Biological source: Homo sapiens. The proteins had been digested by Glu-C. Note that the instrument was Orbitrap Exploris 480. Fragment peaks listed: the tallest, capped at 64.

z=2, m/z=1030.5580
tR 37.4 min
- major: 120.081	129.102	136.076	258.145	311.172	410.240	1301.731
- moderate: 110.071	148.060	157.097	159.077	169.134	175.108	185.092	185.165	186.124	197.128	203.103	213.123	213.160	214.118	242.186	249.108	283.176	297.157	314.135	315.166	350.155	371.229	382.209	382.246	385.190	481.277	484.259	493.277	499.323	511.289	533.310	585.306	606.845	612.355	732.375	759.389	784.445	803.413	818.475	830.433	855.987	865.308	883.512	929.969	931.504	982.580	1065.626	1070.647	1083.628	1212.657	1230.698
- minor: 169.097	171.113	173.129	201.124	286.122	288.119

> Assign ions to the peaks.
y1 +E: 148.060
y2 +T: 249.108
y3 +T: 350.155
y7: 759.389
y8 +A: 830.433
b2 +TG: 159.077
b3 +V: 258.145
b4 +L: 371.229
b5 +K: 499.323
b8 +PGM: 784.445
b9 +V: 883.512
b10 +V: 982.580
b11 +T: 1083.628
b12 +F: 1230.698
b13 +A: 1301.731
b17++: 855.987
b11-H2O: 1065.626
b11-H2O++: 533.310
b12-H2O++: 606.845
internal-KPG: 283.176
internal-PGM: 286.122
internal-NVT-H2O: 297.157
internal-PVN: 311.172
internal-NVT: 315.166
internal-APVN: 382.209
internal-PGMV: 385.190
internal-PVNV: 410.240
internal-PGMVV: 484.259
internal-PVNVT: 511.289
internal-PGMVVT: 585.306
immonium F: 120.081

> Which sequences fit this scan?
TGVLKPGMVVTFAPVNVTTE
Estimated probability: 99%

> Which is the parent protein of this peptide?
Elongation factor 1-alpha 1 (EEF1A1, P68104), residues 269 to 288 (shared; other genes: 1).

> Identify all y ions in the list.
y1, y2, y3, y7 and y8.